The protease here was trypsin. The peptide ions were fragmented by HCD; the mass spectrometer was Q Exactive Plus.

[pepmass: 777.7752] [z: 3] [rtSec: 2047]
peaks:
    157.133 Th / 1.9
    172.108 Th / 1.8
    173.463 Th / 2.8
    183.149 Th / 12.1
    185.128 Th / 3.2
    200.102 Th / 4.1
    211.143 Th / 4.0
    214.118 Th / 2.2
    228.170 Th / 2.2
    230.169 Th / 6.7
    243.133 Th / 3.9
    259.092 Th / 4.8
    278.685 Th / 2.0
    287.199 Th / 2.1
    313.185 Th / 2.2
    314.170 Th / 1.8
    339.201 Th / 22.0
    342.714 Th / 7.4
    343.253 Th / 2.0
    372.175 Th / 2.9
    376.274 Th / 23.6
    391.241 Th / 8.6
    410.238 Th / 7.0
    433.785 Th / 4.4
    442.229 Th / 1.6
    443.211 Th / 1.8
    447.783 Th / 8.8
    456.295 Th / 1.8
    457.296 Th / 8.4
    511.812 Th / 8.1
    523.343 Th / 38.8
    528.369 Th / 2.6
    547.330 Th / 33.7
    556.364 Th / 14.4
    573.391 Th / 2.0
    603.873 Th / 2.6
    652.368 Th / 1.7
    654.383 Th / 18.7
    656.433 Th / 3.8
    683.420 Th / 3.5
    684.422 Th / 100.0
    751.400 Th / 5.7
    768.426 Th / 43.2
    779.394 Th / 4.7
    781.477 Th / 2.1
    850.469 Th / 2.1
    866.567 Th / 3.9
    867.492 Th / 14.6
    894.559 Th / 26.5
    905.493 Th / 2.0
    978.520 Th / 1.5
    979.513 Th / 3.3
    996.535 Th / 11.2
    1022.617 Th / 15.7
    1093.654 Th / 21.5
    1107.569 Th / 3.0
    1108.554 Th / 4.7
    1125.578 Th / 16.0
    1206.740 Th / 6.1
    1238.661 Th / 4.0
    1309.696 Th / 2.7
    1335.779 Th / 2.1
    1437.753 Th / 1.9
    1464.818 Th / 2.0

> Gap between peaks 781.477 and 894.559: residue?
With a residue mass of 113.084, leucine or isoleucine (L/I) matches the gap of 113.082.

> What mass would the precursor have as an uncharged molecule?
2330.304 Da, calculated as (m/z − 1.00728) × 3.

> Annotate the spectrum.
376.27: y1
523.34: y2
654.38: y3
768.43: y4
867.49: y5
996.54: y6
1125.58: y7
1238.66: y8
1309.70: y9
1437.75: y10
343.25: b1
457.30: b2
556.36: b3
684.42: b4
781.48: b5
894.56: b6
1022.62: b7
1093.65: b8
1206.74: b9
1335.78: b10
1464.82: b11
751.40: y4-17
850.47: y5-17
978.52: y6-18
979.51: y6-17
1107.57: y7-18
1108.55: y7-17
528.37: a3
866.57: a6
157.13: int. AI-28
172.11: int. QA-28
183.15: int. PI-28
185.13: int. AI
200.10: int. QA
211.14: int. PI
214.12: int. NV
243.13: int. IE
259.09: int. EE
313.19: int. IQA
314.17: int. AIE
339.20: int. QPI
372.18: int. IEE
410.24: int. PIQA
442.23: int. QAIE
443.21: int. AIEE
652.37: int. PIQAIE
230.17: tag ion

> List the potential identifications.
- [+229.1629]-LNVQPIQAIEEVNMFK[+229.1629] | 0.99

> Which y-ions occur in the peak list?
y1, y2, y3, y4, y5, y6, y7, y8, y9 and y10.

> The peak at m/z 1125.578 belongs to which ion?
The peak at m/z 1125.578 is the ion y7, which here means the last 7 residues (EEVNMFK), charge 1+.

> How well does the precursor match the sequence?
Error -1.5 ppm vs. calculated m/z 777.7764.

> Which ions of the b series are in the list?
b1, b2, b3, b4, b5, b6, b7, b8, b9, b10 and b11.